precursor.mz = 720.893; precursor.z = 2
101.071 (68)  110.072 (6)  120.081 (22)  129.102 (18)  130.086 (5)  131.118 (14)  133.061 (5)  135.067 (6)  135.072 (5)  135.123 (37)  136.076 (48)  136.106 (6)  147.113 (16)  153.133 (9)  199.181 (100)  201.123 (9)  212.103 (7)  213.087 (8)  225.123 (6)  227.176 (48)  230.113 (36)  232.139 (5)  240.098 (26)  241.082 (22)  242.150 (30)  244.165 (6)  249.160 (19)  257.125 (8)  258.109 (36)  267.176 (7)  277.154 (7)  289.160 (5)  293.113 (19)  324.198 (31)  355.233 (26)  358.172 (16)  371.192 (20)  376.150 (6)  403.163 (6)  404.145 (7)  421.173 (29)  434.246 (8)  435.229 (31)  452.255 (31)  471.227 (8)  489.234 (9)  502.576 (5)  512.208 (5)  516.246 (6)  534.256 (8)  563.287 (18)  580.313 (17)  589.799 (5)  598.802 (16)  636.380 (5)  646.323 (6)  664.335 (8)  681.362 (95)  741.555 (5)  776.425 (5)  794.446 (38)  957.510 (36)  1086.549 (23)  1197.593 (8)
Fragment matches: y1 +K[+6.0201] (153.133) | y2 +N (267.176) | y3 +G (324.198) | y4 +Q (452.255) | y5 +Q (580.313) | y6 +T (681.362) | y7 +I (794.446) | y8 +Y (957.510) | y9 +E (1086.549) | b2 +IL (227.176) | b3 +Q (355.233) | y1-H2O (135.123) | y1-NH3 (136.106) | y4-H2O (434.246) | y4-NH3 (435.229) | y5-NH3 (563.287) | y6-NH3 (664.335) | y10-NH3 (1197.593) | y10-H2O^2 (598.802) | a2 (199.181) | int TQ-H2O (212.103) | int TQ (230.113) | int QE-H2O (240.098) | int LQ (242.150) | int YI-CO (249.160) | int QQ (257.125) | int QE (258.109) | int YI (277.154) | int EY (293.113) | int TQQ (358.172) | int LQE (371.192) | int QEY-H2O (403.163) | int QEY (421.173) | int LQEY (534.256) | Imm-Q (101.071) | Imm-Y (136.076)
Best match: ILQEYITQQGNK[+6.0201] 99%
Calculated monoisotopic mass: 1439.7716 Da
Intensity explained: 81%
Bonds covered: 10 of 11
Measured neutral mass: 1439.771 Da
Residues whose order the peaks leave open: none

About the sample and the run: Derived from Mus musculus. Conditions of this sample: treatment: germ-free. The proteins were cleaved with trypsin. The peptide ions were fragmented by HCD.